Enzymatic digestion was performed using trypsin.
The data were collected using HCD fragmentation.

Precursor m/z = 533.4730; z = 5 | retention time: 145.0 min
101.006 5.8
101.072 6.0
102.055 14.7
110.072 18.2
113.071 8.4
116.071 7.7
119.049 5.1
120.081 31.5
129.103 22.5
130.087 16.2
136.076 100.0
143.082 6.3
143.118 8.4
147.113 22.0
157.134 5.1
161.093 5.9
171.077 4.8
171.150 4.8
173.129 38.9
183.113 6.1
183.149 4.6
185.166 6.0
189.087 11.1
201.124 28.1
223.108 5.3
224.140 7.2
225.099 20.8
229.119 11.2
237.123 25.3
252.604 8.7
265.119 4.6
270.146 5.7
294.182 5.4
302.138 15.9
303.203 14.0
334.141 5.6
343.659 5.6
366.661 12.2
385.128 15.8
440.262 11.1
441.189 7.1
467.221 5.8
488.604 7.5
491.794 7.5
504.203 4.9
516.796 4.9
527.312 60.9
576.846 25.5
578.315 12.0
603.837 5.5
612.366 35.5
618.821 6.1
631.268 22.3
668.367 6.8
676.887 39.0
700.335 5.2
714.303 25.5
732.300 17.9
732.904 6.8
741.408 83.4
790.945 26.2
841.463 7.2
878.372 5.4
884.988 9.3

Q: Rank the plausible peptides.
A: SHC(+57.02)FVTYSTVEEAVATRTALHGVK 99%

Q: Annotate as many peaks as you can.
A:
- 102.055: imm(E)
- 110.072: imm(H)
- 120.081: imm(F)
- 129.103: y_1-H2O
- 130.087: y_1-NH3
- 136.076: imm(Y)
- 147.113: y_1
- 161.093: int(ST-CO)
- 171.077: int(ST-H2O)
- 173.129: int(VT-CO)
- 183.113: int(VT-H2O)
- 189.087: int(ST)
- 201.124: int(VT)
- 225.099: b_2
- 229.119: int(VE)
- 237.123: int(TY-CO)
- 265.119: int(TY)
- 303.203: y_3
- 366.661: b_6 2+
- 385.128: b_3
- 440.262: y_4
- 491.794: y_9 2+
- 527.312: y_10 2+
- 576.846: y_11 2+
- 612.366: y_12 2+
- 631.268: b_5
- 668.367: y_13-NH3 2+
- 676.887: y_13 2+
- 714.303: b_6-H2O
- 741.408: y_14 2+
- 790.945: y_15 2+
- 841.463: y_16 2+
- 884.988: y_17 2+